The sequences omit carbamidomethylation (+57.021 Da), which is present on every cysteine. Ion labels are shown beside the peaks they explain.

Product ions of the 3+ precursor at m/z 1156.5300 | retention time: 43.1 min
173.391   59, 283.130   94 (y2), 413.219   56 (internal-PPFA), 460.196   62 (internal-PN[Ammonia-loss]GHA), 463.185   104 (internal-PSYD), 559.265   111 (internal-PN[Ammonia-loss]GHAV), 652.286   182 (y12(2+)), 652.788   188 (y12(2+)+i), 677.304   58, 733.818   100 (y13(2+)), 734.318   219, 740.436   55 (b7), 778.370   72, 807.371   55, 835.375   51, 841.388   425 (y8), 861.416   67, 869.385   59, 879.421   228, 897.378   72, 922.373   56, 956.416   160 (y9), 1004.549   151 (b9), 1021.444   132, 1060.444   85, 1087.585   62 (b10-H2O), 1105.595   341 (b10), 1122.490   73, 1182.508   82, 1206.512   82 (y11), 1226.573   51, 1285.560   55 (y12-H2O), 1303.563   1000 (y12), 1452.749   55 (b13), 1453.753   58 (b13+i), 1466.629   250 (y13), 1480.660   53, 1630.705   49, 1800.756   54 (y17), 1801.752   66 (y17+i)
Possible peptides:
1) LLPPFATTYTPSYSGAGGGYYPSYDPN[Ammonia-loss]GHAVTY, 35%
Neutral mass: 3466.568 Da

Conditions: The origin of the sample is Ferrimicrobium acidiphilum DSM 19497. Sample details: run type: fraction series; strain: DSM 19497; material: cells; fraction: basic reverse phase fraction 04. Digestion: trypsin. Fragment spectra were generated by HCD and measured on Orbitrap Fusion.